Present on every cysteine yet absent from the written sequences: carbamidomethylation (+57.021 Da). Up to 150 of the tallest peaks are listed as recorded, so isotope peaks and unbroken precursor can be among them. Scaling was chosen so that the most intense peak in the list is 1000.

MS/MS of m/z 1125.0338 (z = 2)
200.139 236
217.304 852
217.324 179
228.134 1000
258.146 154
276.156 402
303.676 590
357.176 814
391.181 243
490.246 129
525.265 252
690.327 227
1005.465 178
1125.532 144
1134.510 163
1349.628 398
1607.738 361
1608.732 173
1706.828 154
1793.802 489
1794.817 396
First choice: NLEVSVEESKEVTDAEVDEK (confidence 99%)
Mods: none
Chemical formula: C93H153N23O41
Calculated monoisotopic mass: 2248.0594 Da
Mass error: -2.8 ppm
Matched intensity: 77%
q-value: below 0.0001
Protein match: Trigger factor (tig, Q8CWZ6)
Observed mass: 2248.053 Da
Order not fixed by the main ion series: N1-L2, S9-K10, V12-D14, A15-E16, E19-K20
Ion assignments: y2 = 276.16, y3 = 391.18, y4 = 490.25, y6 = 690.33, y9 = 1005.47, y10 = 1134.51, y12 = 1349.63, y14 = 1607.74, y15 = 1706.83, y16 = 1793.80, b2 = 228.13, b3 = 357.18, y2-H2O = 258.15, b5-H2O = 525.27, a2 = 200.14, y14 isotope = 1608.73, y16 isotope = 1794.82

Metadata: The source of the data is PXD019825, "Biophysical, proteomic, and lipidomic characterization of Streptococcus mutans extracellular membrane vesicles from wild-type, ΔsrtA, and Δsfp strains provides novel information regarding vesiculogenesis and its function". Organism: Streptococcus mutans serotype C. Recorded for this sample: material: cytoplasmic membrane; medium: Terleckyj defined medium; genotype: wild type. Enzymatic digestion was performed using trypsin. Instrument: Q Exactive HF.